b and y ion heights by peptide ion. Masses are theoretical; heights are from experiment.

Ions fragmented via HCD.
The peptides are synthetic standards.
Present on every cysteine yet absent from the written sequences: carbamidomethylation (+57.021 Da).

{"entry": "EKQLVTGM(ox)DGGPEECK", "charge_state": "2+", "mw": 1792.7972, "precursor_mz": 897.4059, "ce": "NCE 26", "peaks": [
  {"Mz": 1196.456, "relInt": 1000, "assignment": "y11"},
  {"Mz": 776.324, "relInt": 500, "assignment": "y7"},
  {"Mz": 1095.408, "relInt": 450, "assignment": "y10"},
  {"Mz": 598.356, "relInt": 390, "assignment": "b5"},
  {"Mz": 307.143, "relInt": 380, "assignment": "y2"},
  {"Mz": 1295.524, "relInt": 350, "assignment": "y12"},
  {"Mz": 386.203, "relInt": 340, "assignment": "b3"},
  {"Mz": 499.287, "relInt": 240, "assignment": "b4"},
  {"Mz": 1408.608, "relInt": 210, "assignment": "y13"},
  {"Mz": 699.404, "relInt": 190, "assignment": "b6"},
  {"Mz": 1018.487, "relInt": 190, "assignment": "b9"},
  {"Mz": 258.145, "relInt": 180, "assignment": "b2"},
  {"Mz": 768.837, "relInt": 170, "assignment": "y14++"},
  {"Mz": 436.186, "relInt": 140, "assignment": "y3"},
  {"Mz": 891.351, "relInt": 140, "assignment": "y8"},
  {"Mz": 662.281, "relInt": 130, "assignment": "y5"},
  {"Mz": 832.885, "relInt": 110, "assignment": "y15++"},
  {"Mz": 1038.387, "relInt": 110, "assignment": "y9"},
  {"Mz": 1536.667, "relInt": 100, "assignment": "y14"},
  {"Mz": 1075.509, "relInt": 50, "assignment": "b10"},
  {"Mz": 1358.626, "relInt": 50, "assignment": "b13"},
  {"Mz": 1487.668, "relInt": 50, "assignment": "b14"},
  {"Mz": 147.113, "relInt": 30, "assignment": "y1"}
]}

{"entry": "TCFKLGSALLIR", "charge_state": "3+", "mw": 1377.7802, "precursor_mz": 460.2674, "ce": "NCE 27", "peaks": [
  {"Mz": 401.287, "relInt": 1000, "assignment": "y3"},
  {"Mz": 559.358, "relInt": 810, "assignment": "y10++"},
  {"Mz": 639.374, "relInt": 720, "assignment": "y11++"},
  {"Mz": 842.546, "relInt": 680, "assignment": "y8"},
  {"Mz": 514.371, "relInt": 600, "assignment": "y4"},
  {"Mz": 729.462, "relInt": 520, "assignment": "y7"},
  {"Mz": 288.203, "relInt": 420, "assignment": "y2"},
  {"Mz": 262.086, "relInt": 380, "assignment": "b2"},
  {"Mz": 485.824, "relInt": 270, "assignment": "y9++"},
  {"Mz": 585.408, "relInt": 240, "assignment": "y5"},
  {"Mz": 865.424, "relInt": 160, "assignment": "b8"},
  {"Mz": 175.119, "relInt": 150, "assignment": "y1"},
  {"Mz": 672.440, "relInt": 150, "assignment": "y6"},
  {"Mz": 257.689, "relInt": 110, "assignment": "y4++"},
  {"Mz": 433.215, "relInt": 70, "assignment": "b8++"},
  {"Mz": 201.147, "relInt": 50, "assignment": "y3++"},
  {"Mz": 794.387, "relInt": 50, "assignment": "b7"},
  {"Mz": 970.641, "relInt": 50, "assignment": "y9"},
  {"Mz": 409.154, "relInt": 40, "assignment": "b3"},
  {"Mz": 650.333, "relInt": 40, "assignment": "b5"},
  {"Mz": 707.354, "relInt": 40, "assignment": "b6"},
  {"Mz": 978.508, "relInt": 40, "assignment": "b9"},
  {"Mz": 293.208, "relInt": 20, "assignment": "y5++"},
  {"Mz": 354.181, "relInt": 20, "assignment": "b6++"},
  {"Mz": 397.697, "relInt": 20, "assignment": "b7++"},
  {"Mz": 489.758, "relInt": 20, "assignment": "b9++"},
  {"Mz": 537.249, "relInt": 20, "assignment": "b4"},
  {"Mz": 325.670, "relInt": 10, "assignment": "b5++"},
  {"Mz": 336.724, "relInt": 10, "assignment": "y6++"}
]}

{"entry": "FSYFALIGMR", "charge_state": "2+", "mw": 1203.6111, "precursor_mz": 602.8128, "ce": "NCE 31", "peaks": [
  {"Mz": 660.386, "relInt": 1000, "assignment": "y6"},
  {"Mz": 807.455, "relInt": 970, "assignment": "y7"},
  {"Mz": 970.518, "relInt": 600, "assignment": "y8"},
  {"Mz": 589.349, "relInt": 480, "assignment": "y5"},
  {"Mz": 363.181, "relInt": 360, "assignment": "y3"},
  {"Mz": 476.265, "relInt": 350, "assignment": "y4"},
  {"Mz": 1057.550, "relInt": 340, "assignment": "y9"},
  {"Mz": 235.108, "relInt": 220, "assignment": "b2"},
  {"Mz": 398.171, "relInt": 130, "assignment": "b3"},
  {"Mz": 175.119, "relInt": 90, "assignment": "y1"},
  {"Mz": 306.159, "relInt": 30, "assignment": "y2"},
  {"Mz": 616.277, "relInt": 20, "assignment": "b5"},
  {"Mz": 729.361, "relInt": 20, "assignment": "b6"},
  {"Mz": 485.763, "relInt": 10, "assignment": "y8++"},
  {"Mz": 545.239, "relInt": 10, "assignment": "b4"}
]}

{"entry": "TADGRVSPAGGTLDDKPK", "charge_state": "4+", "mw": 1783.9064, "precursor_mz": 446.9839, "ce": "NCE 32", "peaks": [
  {"Mz": 602.314, "relInt": 1000, "assignment": "y5"},
  {"Mz": 244.166, "relInt": 450, "assignment": "y2"},
  {"Mz": 715.398, "relInt": 390, "assignment": "y6"},
  {"Mz": 173.092, "relInt": 370, "assignment": "b2"},
  {"Mz": 487.287, "relInt": 330, "assignment": "y4"},
  {"Mz": 930.489, "relInt": 230, "assignment": "y9"},
  {"Mz": 372.261, "relInt": 220, "assignment": "y3"},
  {"Mz": 687.342, "relInt": 190, "assignment": "b7"},
  {"Mz": 969.475, "relInt": 160, "assignment": "b11"},
  {"Mz": 358.203, "relInt": 130, "assignment": "y6++"},
  {"Mz": 456.730, "relInt": 130, "assignment": "b10++"},
  {"Mz": 428.220, "relInt": 120, "assignment": "b9++"},
  {"Mz": 855.432, "relInt": 110, "assignment": "b9"},
  {"Mz": 485.241, "relInt": 100, "assignment": "b11++"},
  {"Mz": 465.748, "relInt": 90, "assignment": "y9++"},
  {"Mz": 549.793, "relInt": 90, "assignment": "y11++"},
  {"Mz": 1001.526, "relInt": 90, "assignment": "y10"},
  {"Mz": 147.113, "relInt": 80, "assignment": "y1"},
  {"Mz": 816.446, "relInt": 70, "assignment": "y7"},
  {"Mz": 873.468, "relInt": 70, "assignment": "y8"},
  {"Mz": 408.727, "relInt": 60, "assignment": "y7++"},
  {"Mz": 437.237, "relInt": 60, "assignment": "y8++"},
  {"Mz": 301.661, "relInt": 50, "assignment": "y5++"},
  {"Mz": 501.242, "relInt": 50, "assignment": "b5"},
  {"Mz": 392.701, "relInt": 40, "assignment": "b8++"},
  {"Mz": 288.119, "relInt": 30, "assignment": "b3"},
  {"Mz": 535.765, "relInt": 30, "assignment": "b12++"},
  {"Mz": 538.281, "relInt": 30, "assignment": "y16+++"},
  {"Mz": 600.310, "relInt": 30, "assignment": "b6"},
  {"Mz": 186.634, "relInt": 20, "assignment": "y3++"},
  {"Mz": 561.960, "relInt": 20, "assignment": "y17+++"},
  {"Mz": 593.309, "relInt": 20, "assignment": "y12++"},
  {"Mz": 749.405, "relInt": 20, "assignment": "y15++"},
  {"Mz": 784.395, "relInt": 20, "assignment": "b8"},
  {"Mz": 366.865, "relInt": 10, "assignment": "y11+++"},
  {"Mz": 499.939, "relInt": 10, "assignment": "y15+++"},
  {"Mz": 806.918, "relInt": 10, "assignment": "y16++"}
]}

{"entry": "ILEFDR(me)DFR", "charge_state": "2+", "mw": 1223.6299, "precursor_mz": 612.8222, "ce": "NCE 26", "peaks": [
  {"Mz": 322.187, "relInt": 1000, "assignment": "y2"},
  {"Mz": 903.457, "relInt": 980, "assignment": "b7"},
  {"Mz": 304.169, "relInt": 130, "assignment": "y4++"},
  {"Mz": 435.217, "relInt": 50, "assignment": "y6++"},
  {"Mz": 175.119, "relInt": 40, "assignment": "y1"},
  {"Mz": 227.175, "relInt": 30, "assignment": "b2"},
  {"Mz": 607.331, "relInt": 30, "assignment": "y4"},
  {"Mz": 1050.526, "relInt": 30, "assignment": "b8"},
  {"Mz": 499.738, "relInt": 20, "assignment": "y7++"},
  {"Mz": 618.313, "relInt": 20, "assignment": "b5"}
]}

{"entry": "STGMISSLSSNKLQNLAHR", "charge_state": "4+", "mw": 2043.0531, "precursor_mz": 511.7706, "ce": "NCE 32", "peaks": [
  {"Mz": 634.347, "relInt": 1000, "assignment": "y11++"},
  {"Mz": 777.921, "relInt": 690, "assignment": "y14++"},
  {"Mz": 734.405, "relInt": 390, "assignment": "y13++"},
  {"Mz": 383.215, "relInt": 300, "assignment": "y3"},
  {"Mz": 738.401, "relInt": 280, "assignment": "y6"},
  {"Mz": 690.889, "relInt": 270, "assignment": "y12++"},
  {"Mz": 189.087, "relInt": 250, "assignment": "b2"},
  {"Mz": 610.342, "relInt": 250, "assignment": "y5"},
  {"Mz": 834.463, "relInt": 250, "assignment": "y15++"},
  {"Mz": 851.485, "relInt": 250, "assignment": "y7"},
  {"Mz": 590.831, "relInt": 240, "assignment": "y10++"},
  {"Mz": 175.119, "relInt": 200, "assignment": "y1"},
  {"Mz": 312.178, "relInt": 160, "assignment": "y2"},
  {"Mz": 246.108, "relInt": 110, "assignment": "b3"},
  {"Mz": 547.315, "relInt": 110, "assignment": "y9++"},
  {"Mz": 496.299, "relInt": 100, "assignment": "y4"},
  {"Mz": 377.149, "relInt": 90, "assignment": "b4"},
  {"Mz": 490.293, "relInt": 40, "assignment": "y8++"},
  {"Mz": 394.223, "relInt": 20, "assignment": "y10+++"},
  {"Mz": 423.234, "relInt": 20, "assignment": "y11+++"}
]}